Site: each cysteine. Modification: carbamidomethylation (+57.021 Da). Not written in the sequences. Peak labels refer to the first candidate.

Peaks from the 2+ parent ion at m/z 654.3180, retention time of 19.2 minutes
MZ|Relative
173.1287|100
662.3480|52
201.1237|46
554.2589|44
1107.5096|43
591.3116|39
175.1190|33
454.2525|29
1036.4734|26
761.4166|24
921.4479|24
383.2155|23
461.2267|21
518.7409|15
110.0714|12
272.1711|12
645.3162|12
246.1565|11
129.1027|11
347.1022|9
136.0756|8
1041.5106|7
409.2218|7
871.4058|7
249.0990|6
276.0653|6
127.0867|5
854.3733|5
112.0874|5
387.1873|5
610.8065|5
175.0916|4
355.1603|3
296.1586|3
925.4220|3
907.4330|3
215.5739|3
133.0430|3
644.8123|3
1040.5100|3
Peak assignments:
* 175.1190 = y1
* 246.1565 = y2
* 383.2155 = y3
* 454.2525 = y4
* 591.3116 = y5
* 662.3480 = y6
* 761.4166 = y7
* 921.4479 = y8
* 461.2267 = y8^2+
* 1036.4734 = y9
* 518.7409 = y9^2+
* 1107.5096 = y10
* 554.2589 = y10^2+
* 610.8065 = y11^2+
* 201.1237 = b2
* 387.1873 = b4
* 925.4220 = b9
* 173.1287 = a2
* 645.3162 = p-H2O^2+
* 276.0653 = internal DC
* 347.1022 = internal ADC
* 110.0714 = imm. H
* 112.0874 = imm. R-NH3
* 133.0430 = imm. C(cam)
Assignment: SIADCVAHAHAR
Reliability: 99%
Mods: only the fixed ones
Elemental formula: C53H86N20O17S
Precursor mass error: +1.1 ppm
Bonds covered: 11 of 11
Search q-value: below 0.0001
Stretches of unproven order: none

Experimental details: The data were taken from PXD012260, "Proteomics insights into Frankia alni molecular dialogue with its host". Origin (species): Frankia alni ACN14a. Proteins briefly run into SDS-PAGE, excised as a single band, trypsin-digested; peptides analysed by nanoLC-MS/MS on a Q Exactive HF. Experimental condition: strain: ACN14a. Cleavage enzyme: trypsin.